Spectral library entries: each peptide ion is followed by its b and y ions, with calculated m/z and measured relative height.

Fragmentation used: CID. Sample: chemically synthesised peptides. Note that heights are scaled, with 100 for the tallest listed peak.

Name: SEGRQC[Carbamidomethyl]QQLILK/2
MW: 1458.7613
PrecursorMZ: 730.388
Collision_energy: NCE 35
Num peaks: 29
217.0819 1 b2
260.1969 18 y2
274.1034 1 b3
359.6505 1 b6++
373.2809 11 y3
423.6798 3 b7++
430.2045 7 b4
486.3650 7 y4
487.7091 19 b8++
515.7893 1 y8++
544.2511 35 b9++
558.2631 4 b5
593.8399 2 y9++
600.7932 13 b10++
614.4236 4 y5
622.3506 100 y10++
657.3351 6 b11++
686.8719 2 y11++
718.2937 4 b6
742.4822 2 y6
846.3523 11 b7
902.5128 3 y7
974.4108 17 b8
1030.5714 4 y8
1087.4949 33 b9
1186.6725 1 y9
1200.5790 71 b10
1243.6940 1 y10
1313.6631 30 b11

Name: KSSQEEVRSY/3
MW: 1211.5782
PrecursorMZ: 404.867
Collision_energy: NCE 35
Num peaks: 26
152.0868 1 b3++
182.0812 8 y1
213.1108 1 y3++
216.1161 14 b4++
216.1343 14 b2
262.6450 16 y4++
269.1132 9 y2
280.6374 35 b5++
303.1663 4 b3
327.1663 13 y5++
345.1587 71 b6++
391.6876 18 y6++
394.6929 20 b7++
425.2143 43 y3
431.2249 25 b4
455.7169 2 y7++
472.7434 19 b8++
499.2329 4 y8++
516.2595 19 b9++
524.2827 100 y4
542.7489 3 y9++
560.2675 24 b5
653.3253 33 y5
689.3101 14 b6
782.3679 4 y6
788.3785 1 b7

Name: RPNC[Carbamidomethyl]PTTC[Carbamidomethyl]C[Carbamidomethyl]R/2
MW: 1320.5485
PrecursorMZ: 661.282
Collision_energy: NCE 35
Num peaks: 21
254.1611 32 b2
335.1496 21 y2
368.2041 10 b3
397.6678 3 y6++
477.6831 6 y7++
494.2104 11 b8++
495.1802 14 y3
528.2347 50 b4
534.7046 5 y8++
583.2310 83 y9++
596.2279 24 y4
625.2875 12 b5
697.2756 5 y5
726.3351 53 b6
794.3284 98 y6
827.3829 59 b7
954.3590 46 y7
987.4135 52 b8
1068.4020 29 y8
1147.4441 38 b9
1165.4547 100 y9

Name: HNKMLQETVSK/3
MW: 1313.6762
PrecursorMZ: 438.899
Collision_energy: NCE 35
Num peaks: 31
147.1128 26 y1
167.1103 2 y3++
190.6057 2 b3++
234.1448 62 y2
252.1091 29 b2
256.1259 5 b4++
282.1554 2 y5++
312.6679 36 b5++
333.2133 15 y3
346.1847 10 y6++
376.6972 18 b6++
380.2041 16 b3
402.7267 20 y7++
434.2609 13 y4
441.2185 5 b7++
468.2469 18 y8++
491.7424 45 b8++
511.2446 17 b4
532.2944 54 y9++
541.2766 55 b9++
563.3035 100 y5
584.7926 27 b10++
589.3159 96 y10++
624.3286 21 b5
691.3621 57 y6
752.3872 10 b6
804.4462 27 y7
881.4298 6 b7
935.4866 14 y8
982.4775 2 b8
1081.5459 1 b9

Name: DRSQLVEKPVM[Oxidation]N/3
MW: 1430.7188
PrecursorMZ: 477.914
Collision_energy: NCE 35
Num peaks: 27
133.0608 1 y1
180.0873 1 b3++
244.1166 2 b4++
272.1353 1 b2
280.0962 4 y2
300.6586 12 b5++
350.1928 49 b6++
359.1674 1 b3
367.1811 3 y6++
379.1646 1 y3
473.2573 1 y8++
478.7616 1 b8++
487.2259 12 b4
527.2880 2 b9++
537.2866 2 y9++
576.8222 12 b10++
600.3100 44 b5
604.3123 7 y5
650.3399 100 b11++
658.8532 1 y11++
699.3784 14 b6
733.3549 37 y6
828.4210 10 b7
832.4233 5 y7
945.5074 1 y8
956.5160 1 b8
1053.5687 1 b9

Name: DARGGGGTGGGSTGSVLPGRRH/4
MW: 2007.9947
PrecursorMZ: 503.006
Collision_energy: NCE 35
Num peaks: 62
156.0768 1 y1
172.0899 1 b3++
187.0713 1 b2
229.1113 1 b5++
257.6221 1 b6++
263.1539 1 y4++
278.8401 1 y7+++
286.1328 1 b7++
307.8508 1 y8+++
311.6802 1 y5++
312.1779 1 y2
336.6566 2 b8++
343.1725 1 b3
360.5405 1 y10+++
365.1674 2 b9++
368.2223 1 y6++
389.5511 2 y11+++
393.6781 2 b10++
400.1939 1 b4
408.5583 1 y12+++
417.7565 2 y7++
422.1888 5 b11++
427.5655 2 y13+++
446.5726 9 y14+++
457.2154 2 b5
461.2725 5 y8++
465.7048 4 b12++
468.2790 1 y3
480.2552 3 y15+++
489.7832 100 y9++
499.2623 1 y16+++
514.2368 1 b6
516.2287 4 b13++
518.2695 1 y17+++
525.3004 1 y4
537.2766 1 y18+++
540.3071 16 y10++
544.7394 1 b14++
556.2838 1 y19+++
571.2583 2 b7
583.8231 8 y11++
588.2554 1 b15++
608.3175 1 y20+++
612.3338 8 y12++
631.9965 3 y21+++
640.8445 13 y13++
669.3553 8 y14++
672.3060 4 b8
694.3317 1 b17++
719.8791 1 y15++
729.3275 1 b9
735.4373 1 y6
742.8580 1 b18++
748.3898 1 y16++
771.3688 1 b19++
786.3489 1 b10
843.3704 1 b11
849.4193 1 b20++
921.5377 1 y8
927.4699 1 b21++
930.4024 1 b12
947.4911 1 y21++

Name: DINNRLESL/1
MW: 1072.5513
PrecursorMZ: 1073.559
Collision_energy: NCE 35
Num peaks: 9
457.2041 2 b4
613.3052 7 b5
617.3617 4 y5
726.3893 5 b6
731.4046 3 y6
845.4476 7 y7
855.4319 27 b7
942.4639 9 b8
958.5316 100 y8

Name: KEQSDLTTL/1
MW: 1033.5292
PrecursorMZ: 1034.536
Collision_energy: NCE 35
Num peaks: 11
334.1973 1 y3
386.2034 5 b3
447.2813 1 y4
473.2354 6 b4
588.2624 67 b5
649.3403 1 y6
701.3464 69 b6
777.3989 12 y7
802.3941 79 b7
903.4418 100 b8
906.4415 5 y8

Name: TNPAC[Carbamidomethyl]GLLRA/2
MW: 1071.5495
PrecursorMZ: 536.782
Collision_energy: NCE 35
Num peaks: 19
216.0979 16 b2
246.1561 4 y2
313.1506 1 b3
345.1918 1 y6++
359.2401 4 y3
384.1878 5 b4
429.2367 100 y8++
472.3242 1 y4
486.2582 1 y9++
492.2582 45 b9++
529.3456 6 y5
544.2184 1 b5
601.2399 1 b6
689.3763 7 y6
714.3239 2 b7
760.4134 2 y7
827.4080 2 b8
857.4662 50 y8
983.5091 1 b9

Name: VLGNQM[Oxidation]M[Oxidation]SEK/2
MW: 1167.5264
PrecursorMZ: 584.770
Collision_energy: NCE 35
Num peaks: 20
213.1598 17 b2
270.1812 4 b3
276.1554 1 y2
329.1328 3 y5++
363.1874 5 y3
384.2242 6 b4
393.1620 5 y6++
450.1835 6 y7++
478.6942 86 y8++
510.2228 11 y4
512.2827 13 b5
535.2363 46 y9++
657.2582 15 y5
659.3181 3 b6
785.3168 12 y6
806.3535 4 b7
893.3856 8 b8
899.3597 9 y7
956.3812 100 y8
1022.4282 13 b9

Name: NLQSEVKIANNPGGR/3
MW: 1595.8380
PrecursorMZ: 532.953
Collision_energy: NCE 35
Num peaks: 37
175.1190 1 y1
193.6110 1 y4++
228.1343 9 b2
232.1404 1 y2
250.6324 1 y5++
289.1619 1 y3
307.6539 1 y6++
343.1725 1 y7++
356.1928 7 b3
386.2146 10 y4
399.7145 2 y8++
400.2191 2 b7++
443.2249 2 b4
456.7611 1 b8++
463.7620 5 y9++
492.2797 5 b9++
500.2576 3 y5
513.2961 11 y10++
549.3011 1 b10++
572.2675 2 b5
577.8174 7 y11++
606.3226 4 b11++
614.3005 7 y6
621.3335 49 y12++
671.3359 2 b6
683.3597 1 b13++
685.3376 100 y7
685.3628 100 y13++
741.9048 1 y14++
798.4217 1 y8
799.4308 1 b7
912.5149 1 b8
926.5167 1 y9
983.5520 1 b9
1025.5851 1 y10
1097.5950 1 b10
1211.6378 1 b11